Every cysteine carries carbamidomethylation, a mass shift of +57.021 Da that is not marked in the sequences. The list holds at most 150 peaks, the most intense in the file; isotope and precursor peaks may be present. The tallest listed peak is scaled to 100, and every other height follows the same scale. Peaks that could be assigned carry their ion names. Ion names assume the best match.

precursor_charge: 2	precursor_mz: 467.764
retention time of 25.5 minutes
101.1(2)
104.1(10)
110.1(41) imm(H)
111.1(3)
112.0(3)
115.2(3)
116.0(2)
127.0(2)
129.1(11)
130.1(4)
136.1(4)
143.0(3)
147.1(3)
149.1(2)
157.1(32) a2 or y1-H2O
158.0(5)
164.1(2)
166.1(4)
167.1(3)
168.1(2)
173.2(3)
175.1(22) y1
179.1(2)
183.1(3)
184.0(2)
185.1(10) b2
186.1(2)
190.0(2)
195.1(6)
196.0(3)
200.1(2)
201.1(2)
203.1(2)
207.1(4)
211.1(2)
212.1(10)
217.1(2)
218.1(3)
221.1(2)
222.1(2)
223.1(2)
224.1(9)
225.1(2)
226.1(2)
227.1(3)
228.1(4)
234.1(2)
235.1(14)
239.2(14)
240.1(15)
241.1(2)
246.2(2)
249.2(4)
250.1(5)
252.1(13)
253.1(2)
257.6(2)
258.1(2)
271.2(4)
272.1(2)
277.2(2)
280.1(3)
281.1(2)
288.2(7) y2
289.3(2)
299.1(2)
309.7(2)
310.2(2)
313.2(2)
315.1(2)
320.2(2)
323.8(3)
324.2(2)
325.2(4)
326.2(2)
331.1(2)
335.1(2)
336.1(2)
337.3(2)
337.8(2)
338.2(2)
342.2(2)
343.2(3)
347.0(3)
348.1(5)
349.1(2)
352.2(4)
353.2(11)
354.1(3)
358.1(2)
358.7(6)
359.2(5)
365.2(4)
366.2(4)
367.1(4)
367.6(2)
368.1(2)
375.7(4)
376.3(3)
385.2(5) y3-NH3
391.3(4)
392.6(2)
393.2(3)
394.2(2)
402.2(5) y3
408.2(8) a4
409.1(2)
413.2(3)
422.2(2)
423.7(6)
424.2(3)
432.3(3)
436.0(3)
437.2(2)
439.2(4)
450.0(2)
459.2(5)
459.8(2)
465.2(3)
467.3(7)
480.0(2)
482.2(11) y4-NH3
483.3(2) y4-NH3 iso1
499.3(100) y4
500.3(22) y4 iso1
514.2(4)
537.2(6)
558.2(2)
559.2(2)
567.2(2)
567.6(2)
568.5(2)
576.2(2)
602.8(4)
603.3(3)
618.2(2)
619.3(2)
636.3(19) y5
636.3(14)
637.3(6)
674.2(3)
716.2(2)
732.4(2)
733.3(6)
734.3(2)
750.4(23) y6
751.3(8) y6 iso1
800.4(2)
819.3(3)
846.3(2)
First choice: ALNHPNIR
Assignment confidence: 99%
Molecular formula: C40H67N15O11
Theoretical neutral mass: 933.5144 Da
Matched intensity: 40%
Bond coverage: 6 of 7
Measured neutral mass: 933.513 Da

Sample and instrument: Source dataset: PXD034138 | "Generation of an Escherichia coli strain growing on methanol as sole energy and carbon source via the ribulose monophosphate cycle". The sample originates from Escherichia coli. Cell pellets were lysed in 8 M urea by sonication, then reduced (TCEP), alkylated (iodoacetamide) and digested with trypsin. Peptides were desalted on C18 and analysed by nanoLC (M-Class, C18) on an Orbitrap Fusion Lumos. Sample conditions: material: cells. Enzyme used for proteolysis: trypsin. Measured on Orbitrap Fusion Lumos. Fragment tolerance: 0.5 m/z.